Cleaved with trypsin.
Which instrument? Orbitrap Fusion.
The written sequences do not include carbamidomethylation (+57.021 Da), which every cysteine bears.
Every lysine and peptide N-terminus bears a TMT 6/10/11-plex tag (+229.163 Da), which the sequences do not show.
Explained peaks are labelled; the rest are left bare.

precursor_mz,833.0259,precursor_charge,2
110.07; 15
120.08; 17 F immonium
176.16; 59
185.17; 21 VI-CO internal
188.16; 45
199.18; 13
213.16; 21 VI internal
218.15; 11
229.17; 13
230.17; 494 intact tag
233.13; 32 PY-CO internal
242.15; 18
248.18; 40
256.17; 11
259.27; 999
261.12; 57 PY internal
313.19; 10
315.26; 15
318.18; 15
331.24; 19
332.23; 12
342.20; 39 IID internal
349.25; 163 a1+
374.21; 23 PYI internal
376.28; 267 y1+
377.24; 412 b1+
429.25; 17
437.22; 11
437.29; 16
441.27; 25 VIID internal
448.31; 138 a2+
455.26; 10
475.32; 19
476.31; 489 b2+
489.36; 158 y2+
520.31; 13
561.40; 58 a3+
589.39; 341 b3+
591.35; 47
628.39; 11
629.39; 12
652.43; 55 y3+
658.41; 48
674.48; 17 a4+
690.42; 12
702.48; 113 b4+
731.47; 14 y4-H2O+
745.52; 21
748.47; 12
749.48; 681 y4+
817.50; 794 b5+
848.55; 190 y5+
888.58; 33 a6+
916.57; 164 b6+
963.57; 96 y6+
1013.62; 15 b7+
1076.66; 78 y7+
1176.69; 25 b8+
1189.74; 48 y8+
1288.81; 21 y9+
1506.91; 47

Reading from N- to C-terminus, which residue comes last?
It is lysine (K).

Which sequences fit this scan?
FVIIDVPYIK
ID confidence: 0.99
Not ruled out: -

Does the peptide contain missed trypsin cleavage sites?
No missed cleavages.

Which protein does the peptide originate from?
Uncharacterized protein YojN (yojN, O31850), residues 204 to 213.

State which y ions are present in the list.
y1, y2, y3, y4, y5, y6, y7, y8 and y9.